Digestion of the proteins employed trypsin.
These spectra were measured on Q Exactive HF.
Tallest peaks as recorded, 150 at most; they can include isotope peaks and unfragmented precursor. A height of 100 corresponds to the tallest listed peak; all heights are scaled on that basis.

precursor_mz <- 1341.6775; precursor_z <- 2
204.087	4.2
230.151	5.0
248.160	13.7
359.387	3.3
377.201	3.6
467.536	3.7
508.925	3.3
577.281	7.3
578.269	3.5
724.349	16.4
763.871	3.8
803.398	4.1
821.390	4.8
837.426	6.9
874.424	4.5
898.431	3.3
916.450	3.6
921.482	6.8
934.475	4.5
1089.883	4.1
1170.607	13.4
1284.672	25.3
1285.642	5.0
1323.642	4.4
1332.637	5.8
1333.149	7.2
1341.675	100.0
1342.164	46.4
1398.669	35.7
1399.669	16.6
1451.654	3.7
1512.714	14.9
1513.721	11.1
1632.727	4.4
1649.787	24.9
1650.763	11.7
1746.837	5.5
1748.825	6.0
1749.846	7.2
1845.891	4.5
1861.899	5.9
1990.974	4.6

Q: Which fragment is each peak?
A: y2-H2O 230.15; y2 248.16; y3 377.20; y5 577.28; y6 724.35; b8-H2O 803.40; b8 821.39; y7 837.43; b9 934.48; b11 1170.61; b12 1284.67; parent-H2O^2 1332.64; parent-H2O^2 13C 1333.15; y12 1398.67; y12 13C 1399.67; y13 1512.71; y13 13C 1513.72; y14-NH3 1632.73; y14 1649.79; b16 1746.84; y15 1748.83; b17 1845.89; y16 1861.90; y17 1990.97

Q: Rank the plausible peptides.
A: YGITGVTEIVHNPSYDVLFAEETK (very strong)

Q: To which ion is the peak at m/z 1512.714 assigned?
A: The m/z 1512.714 peak is y13, meaning the last 13 residues (NPSYDVLFAEETK), charge 1+.